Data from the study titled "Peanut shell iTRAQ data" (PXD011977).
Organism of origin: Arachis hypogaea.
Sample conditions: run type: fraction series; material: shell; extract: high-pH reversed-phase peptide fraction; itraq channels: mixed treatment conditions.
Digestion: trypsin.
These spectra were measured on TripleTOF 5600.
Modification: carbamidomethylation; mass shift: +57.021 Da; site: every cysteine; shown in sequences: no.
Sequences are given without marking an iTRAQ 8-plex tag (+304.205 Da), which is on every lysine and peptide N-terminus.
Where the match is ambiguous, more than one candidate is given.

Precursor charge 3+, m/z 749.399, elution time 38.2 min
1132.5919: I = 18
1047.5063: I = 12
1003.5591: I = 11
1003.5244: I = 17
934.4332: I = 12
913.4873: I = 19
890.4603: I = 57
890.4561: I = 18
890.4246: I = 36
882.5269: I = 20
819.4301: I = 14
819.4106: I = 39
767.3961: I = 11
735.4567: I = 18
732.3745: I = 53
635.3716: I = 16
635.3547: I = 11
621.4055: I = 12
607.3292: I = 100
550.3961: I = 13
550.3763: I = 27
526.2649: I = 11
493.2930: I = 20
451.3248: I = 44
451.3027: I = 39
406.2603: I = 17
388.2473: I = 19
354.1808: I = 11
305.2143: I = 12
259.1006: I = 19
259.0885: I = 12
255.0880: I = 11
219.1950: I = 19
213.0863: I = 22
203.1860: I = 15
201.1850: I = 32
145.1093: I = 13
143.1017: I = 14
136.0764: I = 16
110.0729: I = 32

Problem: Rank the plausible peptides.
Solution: TSNPDALETMFNAVK (confidence 0.99)

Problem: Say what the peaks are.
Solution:
451.3248 → y1
550.3961 → y2
735.4567 → y4
882.5269 → y5
406.2603 → b1
493.2930 → b2
607.3292 → b3
819.4106 → b5
890.4561 → b6
1003.5244 → b7
1132.5919 → b8
305.2143 → tag ion

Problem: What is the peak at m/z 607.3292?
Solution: The ion b3 gives the peak at m/z 607.3292; it corresponds to the first 3 residues (TSN), charge 1+.